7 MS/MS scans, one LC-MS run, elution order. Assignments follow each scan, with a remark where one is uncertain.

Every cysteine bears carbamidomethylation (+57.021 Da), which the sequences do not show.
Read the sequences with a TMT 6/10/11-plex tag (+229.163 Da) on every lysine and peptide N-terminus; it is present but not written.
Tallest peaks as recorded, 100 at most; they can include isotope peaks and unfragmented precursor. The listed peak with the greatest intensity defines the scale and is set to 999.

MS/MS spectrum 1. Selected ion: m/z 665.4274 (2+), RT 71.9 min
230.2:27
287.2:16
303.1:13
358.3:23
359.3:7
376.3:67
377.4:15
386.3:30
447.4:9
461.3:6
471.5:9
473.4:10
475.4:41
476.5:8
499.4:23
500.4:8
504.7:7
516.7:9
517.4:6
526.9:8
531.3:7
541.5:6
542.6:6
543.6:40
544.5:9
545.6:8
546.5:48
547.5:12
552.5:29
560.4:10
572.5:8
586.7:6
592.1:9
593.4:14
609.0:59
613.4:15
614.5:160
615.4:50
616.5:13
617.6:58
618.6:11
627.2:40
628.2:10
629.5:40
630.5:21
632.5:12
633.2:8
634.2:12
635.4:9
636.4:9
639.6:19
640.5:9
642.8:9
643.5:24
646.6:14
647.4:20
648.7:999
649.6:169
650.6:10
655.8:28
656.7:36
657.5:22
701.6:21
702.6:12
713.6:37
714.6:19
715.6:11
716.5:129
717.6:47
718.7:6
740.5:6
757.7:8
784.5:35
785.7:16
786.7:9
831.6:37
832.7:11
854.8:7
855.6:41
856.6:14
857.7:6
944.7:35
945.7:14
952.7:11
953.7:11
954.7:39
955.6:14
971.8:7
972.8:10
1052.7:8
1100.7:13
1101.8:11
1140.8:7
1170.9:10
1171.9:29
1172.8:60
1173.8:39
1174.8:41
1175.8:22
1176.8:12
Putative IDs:
- GVLN[Deamidated]VAAVK	almost certain, 99%
Fragment annotation: b4 = 614.5 | y5 = 716.5 | y1 = 376.3 | y4 = 617.6 | b4 iso1 = 615.4 | y3 = 546.5 | y5 iso1 = 717.6 | y2 = 475.4 | b7 = 855.6 | b8 = 954.7 | y6 = 831.6 | b5 = 713.6 | prec-H2O^2 = 656.7 | y7 = 944.7 | b6 = 784.5 | b2 = 386.3 | b3 = 499.4 | b5 iso1 = 714.6 | b6 iso1 = 785.7 | y1 iso1 = 377.4 | y7 iso1 = 945.7 | b7 iso1 = 856.6 | b8 iso1 = 955.6 | y3 iso1 = 547.5 | y6 iso1 = 832.7 | y4 iso1 = 618.6 | y2 iso1 = 476.5 | b3 iso1 = 500.4

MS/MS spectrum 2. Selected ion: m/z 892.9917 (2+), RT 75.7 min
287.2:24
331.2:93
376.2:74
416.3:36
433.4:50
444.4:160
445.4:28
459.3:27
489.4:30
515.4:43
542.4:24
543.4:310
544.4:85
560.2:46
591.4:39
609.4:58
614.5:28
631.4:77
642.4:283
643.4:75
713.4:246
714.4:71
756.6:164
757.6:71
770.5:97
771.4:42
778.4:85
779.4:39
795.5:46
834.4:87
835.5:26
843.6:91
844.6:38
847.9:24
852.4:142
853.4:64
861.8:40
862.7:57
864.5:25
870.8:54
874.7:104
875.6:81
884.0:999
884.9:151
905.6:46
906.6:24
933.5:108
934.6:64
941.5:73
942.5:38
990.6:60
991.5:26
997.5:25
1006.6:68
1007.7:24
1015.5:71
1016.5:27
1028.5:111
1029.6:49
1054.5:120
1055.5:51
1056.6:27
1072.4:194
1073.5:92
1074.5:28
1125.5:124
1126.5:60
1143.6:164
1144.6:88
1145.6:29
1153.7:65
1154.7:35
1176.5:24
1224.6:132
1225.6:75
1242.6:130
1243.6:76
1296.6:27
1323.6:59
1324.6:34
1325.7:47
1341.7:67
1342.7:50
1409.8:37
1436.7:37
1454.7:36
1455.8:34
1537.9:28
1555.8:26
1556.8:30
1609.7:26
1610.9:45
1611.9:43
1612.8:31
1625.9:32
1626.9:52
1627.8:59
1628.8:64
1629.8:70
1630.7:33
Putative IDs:
- TIVVAGYGW[Oxidation]CGK	about even, 60%
Fragment annotation: prec-H2O^2 = 884.0 | b3 = 543.4 | b4 = 642.4 | b5 = 713.4 | y7 = 1072.4 | y8 = 1143.6 | b2 = 444.4 | y5 = 852.4 | y9 = 1242.6 | y8-H2O = 1125.5 | y7-H2O = 1054.5 | b7 = 933.5 | b6 = 770.5 | b1 = 331.2 | y7 iso1 = 1073.5 | y8 iso1 = 1144.6 | y5-H2O = 834.4 | b3 iso1 = 544.4 | y4-NH3 = 778.4 | y9 iso1 = 1243.6 | b4 iso1 = 643.4 | y1 = 376.2 | b5 iso1 = 714.4 | y6 = 1015.5 | y10 = 1341.7 | b7 iso1 = 934.6 | y5 iso1 = 853.4 | b8 = 990.6 | y10-H2O = 1323.6 | y10 iso1 = 1342.7 | y4 = 795.5 | a3 = 515.4 | b6 iso1 = 771.4 | y4-NH3 iso1 = 779.4 | b11 = 1409.8 | y11-H2O = 1436.7 | y11 = 1454.7 | y11 iso1 = 1455.8 | b2 iso1 = 445.4 | a4 = 614.5 | y6 iso1 = 1016.5 | y5-H2O iso1 = 835.5 | b8 iso1 = 991.5 | y6-H2O = 997.5

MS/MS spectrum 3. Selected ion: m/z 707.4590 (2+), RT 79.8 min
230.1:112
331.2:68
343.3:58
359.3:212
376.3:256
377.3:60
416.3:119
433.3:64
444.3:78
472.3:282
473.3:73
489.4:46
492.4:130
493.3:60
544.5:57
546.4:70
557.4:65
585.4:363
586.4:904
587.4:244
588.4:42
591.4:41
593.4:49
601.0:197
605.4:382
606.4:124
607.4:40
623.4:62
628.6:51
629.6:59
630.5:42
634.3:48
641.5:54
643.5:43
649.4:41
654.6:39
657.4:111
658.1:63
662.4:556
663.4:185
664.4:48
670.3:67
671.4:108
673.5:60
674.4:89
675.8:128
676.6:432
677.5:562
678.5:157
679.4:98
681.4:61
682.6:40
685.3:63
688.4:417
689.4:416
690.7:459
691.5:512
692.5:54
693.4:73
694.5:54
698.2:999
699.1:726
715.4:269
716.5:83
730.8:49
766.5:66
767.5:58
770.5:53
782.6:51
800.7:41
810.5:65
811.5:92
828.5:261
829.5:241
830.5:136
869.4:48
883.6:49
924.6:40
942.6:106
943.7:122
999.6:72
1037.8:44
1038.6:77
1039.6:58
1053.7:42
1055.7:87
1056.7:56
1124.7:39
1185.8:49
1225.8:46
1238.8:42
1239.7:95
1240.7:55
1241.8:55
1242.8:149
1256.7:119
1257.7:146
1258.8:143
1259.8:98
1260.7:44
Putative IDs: no reliable match

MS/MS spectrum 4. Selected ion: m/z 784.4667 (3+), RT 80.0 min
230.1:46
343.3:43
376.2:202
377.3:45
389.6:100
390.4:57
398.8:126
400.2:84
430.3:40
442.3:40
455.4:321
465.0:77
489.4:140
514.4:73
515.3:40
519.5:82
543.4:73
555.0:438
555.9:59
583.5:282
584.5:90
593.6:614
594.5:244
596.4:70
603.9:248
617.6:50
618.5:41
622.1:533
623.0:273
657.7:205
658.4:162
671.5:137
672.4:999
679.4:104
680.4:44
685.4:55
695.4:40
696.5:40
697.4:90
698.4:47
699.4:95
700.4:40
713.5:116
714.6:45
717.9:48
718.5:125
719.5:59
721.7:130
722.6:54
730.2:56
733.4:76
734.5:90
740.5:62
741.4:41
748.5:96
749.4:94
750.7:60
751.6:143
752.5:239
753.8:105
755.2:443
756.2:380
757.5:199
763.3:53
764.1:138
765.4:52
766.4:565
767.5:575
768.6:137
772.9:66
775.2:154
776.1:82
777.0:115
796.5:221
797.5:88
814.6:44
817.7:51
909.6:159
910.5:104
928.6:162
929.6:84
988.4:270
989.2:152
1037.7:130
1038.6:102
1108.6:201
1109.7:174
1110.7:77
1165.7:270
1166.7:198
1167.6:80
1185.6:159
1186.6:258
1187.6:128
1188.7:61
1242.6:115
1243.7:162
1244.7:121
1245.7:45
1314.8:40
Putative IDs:
- AVPVTVIQAGPCPITQIK isolated at M+1	more likely than not, 75%
- AVPVTVIQ[Deamidated]AGPCPITQIK	less likely, 5%
Either deamidation, or the instrument picked a heavier isotope.
Fragment annotation (best match): y8^2 = 593.6 | y9^2 = 622.1 | b9^2 = 555.0 | b7^2 = 455.4 | b10^2 = 583.5 | b10 = 1165.7 | b17^2 = 988.4 | b6 = 796.5 | y1 = 376.2 | b9 = 1108.6 | b10 iso1 = 1166.7 | b9 iso1 = 1109.7 | y6 = 928.6 | y8 = 1185.6 | b7 = 909.6 | b13-H2O^2 = 751.6 | y2 = 489.4 | b8 = 1037.7 | y4 = 718.5 | y9 = 1242.6 | b5-H2O = 679.4 | b8 iso1 = 1038.6 | b5 = 697.4 | b6 iso1 = 797.5 | b2 = 400.2 | y6 iso1 = 929.6 | y6^2 = 465.0 | b4 = 596.4 | y4 iso1 = 719.5 | b5 iso1 = 698.4 | y1 iso1 = 377.3 | b5-H2O iso1 = 680.4

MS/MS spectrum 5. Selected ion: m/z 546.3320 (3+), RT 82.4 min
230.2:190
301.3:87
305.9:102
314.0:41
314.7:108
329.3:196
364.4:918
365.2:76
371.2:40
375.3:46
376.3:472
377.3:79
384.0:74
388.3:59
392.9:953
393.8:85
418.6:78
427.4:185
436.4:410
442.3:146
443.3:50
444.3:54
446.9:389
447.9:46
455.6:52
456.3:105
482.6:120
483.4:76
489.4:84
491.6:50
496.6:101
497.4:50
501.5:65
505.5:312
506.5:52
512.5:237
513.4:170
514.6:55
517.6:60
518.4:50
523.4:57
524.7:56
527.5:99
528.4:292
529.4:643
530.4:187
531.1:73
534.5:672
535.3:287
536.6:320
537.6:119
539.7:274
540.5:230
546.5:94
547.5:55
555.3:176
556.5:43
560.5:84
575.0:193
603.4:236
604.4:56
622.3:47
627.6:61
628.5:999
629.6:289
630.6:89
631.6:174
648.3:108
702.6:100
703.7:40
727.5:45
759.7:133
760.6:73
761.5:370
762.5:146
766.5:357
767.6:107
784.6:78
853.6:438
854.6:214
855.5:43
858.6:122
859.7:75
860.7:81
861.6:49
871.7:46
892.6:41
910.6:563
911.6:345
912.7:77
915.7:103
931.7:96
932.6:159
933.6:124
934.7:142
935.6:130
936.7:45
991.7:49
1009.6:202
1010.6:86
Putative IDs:
- ILFYSGVVH[Oxidation]K	more likely than not, 75%
Fragment annotation: y3 = 628.5 | y5^2 = 392.9 | y4^2 = 364.4 | y2 = 529.4 | b6 = 910.6 | y1 = 376.3 | b5 = 853.6 | y6^2 = 436.4 | b6-H2O^2 = 446.9 | b4 = 766.5 | b6 iso1 = 911.6 | b7^2 = 505.5 | y3 iso1 = 629.6 | b3 = 603.4 | b5 iso1 = 854.6 | b7 = 1009.6 | y2 iso1 = 530.4 | b5^2 or y6-H2O^2 = 427.4 | b9^2 = 631.6 | b4 iso1 = 767.6 | b2 = 456.3 | b7 iso1 = 1010.6 | y1 iso1 = 377.3 | y5 = 784.6 | b3 iso1 = 604.4 | b7-H2O = 991.7 | y6 = 871.7 | y4 = 727.5

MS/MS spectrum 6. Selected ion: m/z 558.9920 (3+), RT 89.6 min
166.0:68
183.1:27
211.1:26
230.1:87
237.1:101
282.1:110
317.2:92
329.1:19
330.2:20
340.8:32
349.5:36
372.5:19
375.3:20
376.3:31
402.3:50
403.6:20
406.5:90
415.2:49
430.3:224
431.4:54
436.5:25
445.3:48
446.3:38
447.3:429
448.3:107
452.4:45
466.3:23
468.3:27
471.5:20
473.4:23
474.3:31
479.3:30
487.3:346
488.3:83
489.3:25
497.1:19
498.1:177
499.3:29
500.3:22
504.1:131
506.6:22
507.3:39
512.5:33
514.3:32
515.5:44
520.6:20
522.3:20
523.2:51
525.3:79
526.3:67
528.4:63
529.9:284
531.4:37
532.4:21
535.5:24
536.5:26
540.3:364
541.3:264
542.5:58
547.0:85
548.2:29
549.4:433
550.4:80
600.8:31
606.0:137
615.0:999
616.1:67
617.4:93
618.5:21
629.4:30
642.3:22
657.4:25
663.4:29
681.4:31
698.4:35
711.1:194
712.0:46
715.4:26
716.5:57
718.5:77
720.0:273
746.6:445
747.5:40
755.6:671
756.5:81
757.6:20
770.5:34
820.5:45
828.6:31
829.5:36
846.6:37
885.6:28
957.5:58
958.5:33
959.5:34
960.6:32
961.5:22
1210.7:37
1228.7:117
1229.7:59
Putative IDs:
- GVAATSLQTGIPIAF	highly likely, 90%
Fragment annotation: b11^2 = 615.0 | b14^2 = 755.6 | b14-H2O^2 = 746.6 | b10-H2O^2 = 549.4 | y4 = 447.3 | b9^2 = 529.9 | b13^2 = 720.0 | b13-H2O^2 = 711.1 | b11-H2O^2 = 606.0 | b11 = 1228.7 | y4 iso1 = 448.3 | y2 = 237.1 | y6 = 617.4 | b7-H2O^2 = 406.5 | y7 = 718.5 | y1 = 166.0 | b4 = 528.4 | b11 iso1 = 1229.7 | b8 = 957.5 | b6 = 716.5 | y8 = 846.6 | b7 = 829.5 | b6-H2O = 698.4 | y9 = 959.5 | b8 iso1 = 958.5 | b5 = 629.4 | y6 iso1 = 618.5

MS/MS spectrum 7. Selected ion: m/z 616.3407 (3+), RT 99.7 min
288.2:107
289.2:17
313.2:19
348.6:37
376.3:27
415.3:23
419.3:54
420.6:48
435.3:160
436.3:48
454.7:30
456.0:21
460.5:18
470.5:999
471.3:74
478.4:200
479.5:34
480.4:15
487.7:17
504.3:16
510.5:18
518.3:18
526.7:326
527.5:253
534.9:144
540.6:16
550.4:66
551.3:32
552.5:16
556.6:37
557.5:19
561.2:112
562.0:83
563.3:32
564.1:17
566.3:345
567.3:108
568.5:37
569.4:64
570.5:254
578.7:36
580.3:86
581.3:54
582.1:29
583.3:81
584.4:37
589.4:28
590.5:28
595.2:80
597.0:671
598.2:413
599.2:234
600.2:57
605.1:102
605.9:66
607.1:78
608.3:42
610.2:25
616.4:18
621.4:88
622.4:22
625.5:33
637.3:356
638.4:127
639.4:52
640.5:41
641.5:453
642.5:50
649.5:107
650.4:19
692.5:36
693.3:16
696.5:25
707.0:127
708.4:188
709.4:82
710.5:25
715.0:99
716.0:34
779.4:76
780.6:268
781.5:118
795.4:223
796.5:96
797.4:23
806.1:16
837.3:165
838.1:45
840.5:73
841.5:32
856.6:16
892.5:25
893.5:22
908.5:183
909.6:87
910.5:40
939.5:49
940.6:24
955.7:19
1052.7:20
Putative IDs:
- ANP[Oxidation]LAQVLSAAMM[Oxidation]LR	less likely, 20%
- ANP[Oxidation]LAQVLSAAM[Oxidation]MLR	less likely, 10%
The doubt is over which residue is modified.
Fragment annotation (best match): b7^2 = 470.5 | b10-H2O^2 = 597.0 | b11^2 = 641.5 | y5 = 637.3 | y4 = 566.3 | b8^2 = 526.7 | b13^2 = 780.6 | b9^2 = 570.5 | y7 = 795.4 | y6 = 708.4 | y8 = 908.5 | b14^2 = 837.3 | y3 = 435.3 | y5 iso1 = 638.4 | b12^2 = 707.0 | y4 iso1 = 567.3 | y2 = 288.2 | y7 iso1 = 796.5 | y8 iso1 = 909.6 | y6 iso1 = 709.4 | b6 = 840.5 | b7 = 939.5 | y3 iso1 = 436.3 | b6 iso1 = 841.5 | y8^2 = 454.7 | b7 iso1 = 940.6 | b2 = 415.3 | b8 = 1052.7

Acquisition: The sample comes from Synechococcus elongatus PCC 7942 = FACHB-805. Pellet and supernatant proteins chloroform-methanol extracted, trypsin digested, TMT labelled and fractionated; nano C18 Reprosil column, 180 min ACN gradient, Orbitrap Fusion Lumos DDA top20 HCD. Experimental condition: strain: PCC 7942; time: dusk; extract: soluble supernatant fraction. Protein cleavage by trypsin. The mass spectrometer used was Orbitrap Fusion Lumos, with CID as the fragmentation method. Fragment masses are of low resolution, good to about 0.5 m/z.